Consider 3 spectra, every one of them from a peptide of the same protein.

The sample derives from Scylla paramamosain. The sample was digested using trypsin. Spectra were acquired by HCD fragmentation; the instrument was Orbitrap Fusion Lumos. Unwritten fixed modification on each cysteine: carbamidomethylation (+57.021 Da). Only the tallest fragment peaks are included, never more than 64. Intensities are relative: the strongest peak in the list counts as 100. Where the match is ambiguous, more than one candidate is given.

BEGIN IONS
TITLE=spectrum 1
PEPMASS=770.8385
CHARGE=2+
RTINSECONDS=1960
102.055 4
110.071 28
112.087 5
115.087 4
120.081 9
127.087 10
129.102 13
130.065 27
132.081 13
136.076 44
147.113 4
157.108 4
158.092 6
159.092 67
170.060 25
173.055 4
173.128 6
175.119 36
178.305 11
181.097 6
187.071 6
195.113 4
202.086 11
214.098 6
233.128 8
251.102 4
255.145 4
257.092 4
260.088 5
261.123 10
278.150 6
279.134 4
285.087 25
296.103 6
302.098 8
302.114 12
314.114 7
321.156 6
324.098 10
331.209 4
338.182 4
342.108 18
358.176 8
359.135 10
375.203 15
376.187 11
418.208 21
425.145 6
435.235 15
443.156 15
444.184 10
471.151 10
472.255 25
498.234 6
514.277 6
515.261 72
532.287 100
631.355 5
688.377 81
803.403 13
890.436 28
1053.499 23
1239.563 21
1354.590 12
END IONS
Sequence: WDGEYSDGVPPYR
Reliability: 99%
Runners-up: none
Peak assignments: 532.287 [y4]; 688.377 [y6]; 515.261 [y4-NH3]; 159.092 [W immonium]; 136.076 [Y immonium]; 175.119 [y1]; 890.436 [y8]; 1053.499 [y9]; 1239.563 [y11]; 418.208 [y3-NH3]; 435.235 [y3]; 803.403 [y7]; 302.114 [b2]; 1354.590 [y12]; 261.123 [internal PY]; 359.135 [b3]; 233.128 [internal PY-CO]; 302.098 [internal DGE]; 358.176 [internal PPY]; 321.156 [y2-NH3]; 514.277 [y4-H2O]; 187.071 [internal GE]; 158.092 [y1-NH3]; 112.087 [R-NH3 immonium]; 260.088 [internal SDG]; 631.355 [y5]; 173.055 [internal DG]; 102.055 [E immonium]; 195.113 [internal PP]; 157.108 [y1-H2O]; 251.102 [internal YS]; 338.182 [y2]

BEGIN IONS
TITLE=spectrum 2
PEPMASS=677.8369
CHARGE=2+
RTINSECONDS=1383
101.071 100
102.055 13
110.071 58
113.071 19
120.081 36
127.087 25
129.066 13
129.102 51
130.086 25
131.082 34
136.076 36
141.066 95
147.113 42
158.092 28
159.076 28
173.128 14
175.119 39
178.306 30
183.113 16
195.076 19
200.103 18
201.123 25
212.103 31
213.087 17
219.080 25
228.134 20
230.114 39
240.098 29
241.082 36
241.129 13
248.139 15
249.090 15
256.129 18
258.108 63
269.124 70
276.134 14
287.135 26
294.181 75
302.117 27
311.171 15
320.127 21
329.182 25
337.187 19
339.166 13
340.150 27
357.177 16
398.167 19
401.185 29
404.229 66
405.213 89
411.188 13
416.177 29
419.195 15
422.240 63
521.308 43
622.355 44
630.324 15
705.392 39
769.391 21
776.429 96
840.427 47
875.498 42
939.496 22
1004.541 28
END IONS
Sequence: GTQEVAM(+15.99)TVQFK
Reliability: 99%
Runners-up: none
Peak assignments: 101.071 [Q immonium]; 776.429 [y7-CH4SO]; 141.066 [b2-H2O]; 405.213 [y3-NH3]; 294.181 [y2]; 269.124 [b3-H2O]; 404.229 [y3-H2O]; 422.240 [y3]; 129.102 [y1-H2O]; 840.427 [y7]; 622.355 [y5]; 521.308 [y4]; 875.498 [y8-CH4SO]; 147.113 [y1]; 705.392 [y6-CH4SO]; 120.081 [F immonium]; 131.082 [a2]; 416.177 [b4]; 159.076 [b2]; 1004.541 [y9-CH4SO]; 302.117 [internal AM(+15.99)T-H2O]; 287.135 [b3]; 130.086 [y1-NH3]; 329.182 [internal TVQ]; 939.496 [y8]; 320.127 [internal AM(+15.99)T]; 769.391 [y6]; 398.167 [b4-H2O]; 357.177 [internal QEV]; 419.195 [internal VAM(+15.99)T]; 311.171 [internal TVQ-H2O]; 339.166 [internal QEV-H2O]; 102.055 [E immonium]

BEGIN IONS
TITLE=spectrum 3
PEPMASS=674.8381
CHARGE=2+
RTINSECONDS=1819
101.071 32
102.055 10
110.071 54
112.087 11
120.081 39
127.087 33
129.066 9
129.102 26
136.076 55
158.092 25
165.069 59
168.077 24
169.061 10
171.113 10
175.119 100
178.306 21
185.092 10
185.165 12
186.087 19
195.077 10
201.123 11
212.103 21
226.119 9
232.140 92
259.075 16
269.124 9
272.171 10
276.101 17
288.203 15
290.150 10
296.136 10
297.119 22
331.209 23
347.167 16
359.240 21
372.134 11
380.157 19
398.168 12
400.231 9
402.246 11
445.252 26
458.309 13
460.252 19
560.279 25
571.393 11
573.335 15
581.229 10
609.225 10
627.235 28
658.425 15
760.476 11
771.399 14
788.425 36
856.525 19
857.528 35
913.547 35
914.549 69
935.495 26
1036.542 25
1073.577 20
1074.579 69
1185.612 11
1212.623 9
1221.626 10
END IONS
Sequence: M(+15.99)QCGPTSLVAIR
Reliability: 99%
Runners-up: none
Peak assignments: 175.119 [y1]; 913.547 [y9]; 101.071 [Q immonium]; 158.092 [y1-NH3]; 359.240 [y3]; 212.103 [b2-CH4SO]; 1073.577 [y10]; 856.525 [y8]; 276.101 [b2]; 259.075 [b2-NH3]; 658.425 [y6]; 288.203 [y2]; 458.309 [y4]; 571.393 [y5]; 372.134 [b3-CH4SO]; 112.087 [R-NH3 immonium]

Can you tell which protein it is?
protein-glutamine gamma-glutamyltransferase (O3P69_015979, A0AAW0T978).

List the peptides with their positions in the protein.
WDGEYSDGVPPYR (286-298), MQCGPTSLVAIR (419-430), GTQEVAMTVQFK (602-613).

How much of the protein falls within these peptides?
5% of the protein: 37 of 751 residues.